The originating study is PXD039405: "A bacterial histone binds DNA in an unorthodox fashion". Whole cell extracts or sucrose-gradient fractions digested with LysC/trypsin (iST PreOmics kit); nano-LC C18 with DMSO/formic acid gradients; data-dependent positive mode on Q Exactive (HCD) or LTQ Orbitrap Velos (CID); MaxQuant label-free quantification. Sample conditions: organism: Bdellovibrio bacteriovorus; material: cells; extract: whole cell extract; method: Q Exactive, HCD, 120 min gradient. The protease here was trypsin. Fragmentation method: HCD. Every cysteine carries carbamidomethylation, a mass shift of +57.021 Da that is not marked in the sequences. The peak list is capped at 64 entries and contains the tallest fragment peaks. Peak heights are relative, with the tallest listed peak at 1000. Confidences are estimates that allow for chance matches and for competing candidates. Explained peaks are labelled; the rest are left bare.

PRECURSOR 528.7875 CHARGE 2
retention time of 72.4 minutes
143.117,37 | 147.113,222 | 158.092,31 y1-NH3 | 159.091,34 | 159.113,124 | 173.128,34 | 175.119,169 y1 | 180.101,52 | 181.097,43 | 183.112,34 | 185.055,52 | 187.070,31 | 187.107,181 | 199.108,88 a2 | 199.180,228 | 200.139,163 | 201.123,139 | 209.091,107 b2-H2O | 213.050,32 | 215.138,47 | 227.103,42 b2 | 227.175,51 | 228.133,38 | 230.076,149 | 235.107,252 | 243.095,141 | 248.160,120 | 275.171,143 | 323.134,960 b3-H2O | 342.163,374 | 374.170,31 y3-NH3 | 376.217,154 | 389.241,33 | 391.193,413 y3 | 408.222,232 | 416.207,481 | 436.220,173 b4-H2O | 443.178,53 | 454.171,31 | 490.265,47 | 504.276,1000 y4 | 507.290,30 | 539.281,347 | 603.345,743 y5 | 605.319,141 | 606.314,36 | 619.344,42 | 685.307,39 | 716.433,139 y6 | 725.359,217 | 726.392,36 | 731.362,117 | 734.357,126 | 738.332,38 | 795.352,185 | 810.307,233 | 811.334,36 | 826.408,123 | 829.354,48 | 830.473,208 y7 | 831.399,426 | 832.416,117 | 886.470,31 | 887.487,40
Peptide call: EPNLVISER [99%]
Modifications: none
Monoisotopic mass: 1055.5611 Da
Precursor mass error: -0.6 ppm
Intensity explained: 40%
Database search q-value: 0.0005
Protein: Transcription factor zinc-finger domain-containing protein (B9G79_01290, A0A1Z3N4G0)
Residues: 8-16
Taxon: Bdellovibrio bacteriovorus
Observed mass: 1055.560 Da
Stretches of unproven order: E1-P2, S7-E8